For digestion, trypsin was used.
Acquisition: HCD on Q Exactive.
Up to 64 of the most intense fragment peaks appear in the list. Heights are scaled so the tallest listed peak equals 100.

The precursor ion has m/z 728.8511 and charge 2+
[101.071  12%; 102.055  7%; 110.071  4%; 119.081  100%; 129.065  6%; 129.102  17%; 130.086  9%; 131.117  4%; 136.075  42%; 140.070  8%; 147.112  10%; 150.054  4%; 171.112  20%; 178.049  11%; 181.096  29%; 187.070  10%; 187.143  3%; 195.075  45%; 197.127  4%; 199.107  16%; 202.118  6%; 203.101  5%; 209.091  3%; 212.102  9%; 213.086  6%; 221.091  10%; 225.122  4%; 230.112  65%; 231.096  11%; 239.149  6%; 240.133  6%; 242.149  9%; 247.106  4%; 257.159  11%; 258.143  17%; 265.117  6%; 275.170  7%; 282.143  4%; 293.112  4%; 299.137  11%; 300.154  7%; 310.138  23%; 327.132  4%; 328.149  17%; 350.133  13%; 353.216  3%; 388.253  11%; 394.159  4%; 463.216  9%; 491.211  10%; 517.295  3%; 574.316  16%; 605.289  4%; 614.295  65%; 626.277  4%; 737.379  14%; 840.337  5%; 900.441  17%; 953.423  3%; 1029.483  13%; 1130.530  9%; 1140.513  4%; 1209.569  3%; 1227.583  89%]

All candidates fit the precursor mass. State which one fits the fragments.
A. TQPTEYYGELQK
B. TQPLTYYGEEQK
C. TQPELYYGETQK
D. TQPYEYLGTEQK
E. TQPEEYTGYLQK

TQPTEYYGELQK, labeled A. The matched b and y ions number 12 for A, 6 for B, 6 for C, 6 for D and 7 for E.

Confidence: 0.99
Peak labels:
mz,ion
1227.583,y(10)
230.112,b(2)
614.295,y(10)^2
136.075,imm. Y
181.096,int. PT-18
310.138,b(3)-17
171.112,int. PT-28
900.441,y(7)
258.143,y(2)-17
328.149,int. PTE
129.102,y(1)-18
199.107,int. PT
574.316,y(5)
737.379,y(6)
1029.483,y(8)
350.133,int. YGE
101.071,imm. Q
231.096,int. TE
299.137,int. YY-28
388.253,y(3)
257.159,y(2)-18
221.091,int. YG
187.070,int. GE
147.112,y(1)
491.211,int. PTEY
1130.530,y(9)
242.149,int. LQ
212.102,b(2)-18
463.216,int. YGEL
130.086,y(1)-17
102.055,imm. E
275.170,y(2)
300.154,int. GEL
213.086,b(2)-17
202.118,a(2)
265.117,int. EY-28
203.101,int. TE-28
394.159,int. TEY
282.143,int. GEL-18
327.132,int. YY
605.289,y(10)-18^2
293.112,int. EY
1209.569,y(10)-18
517.295,y(4)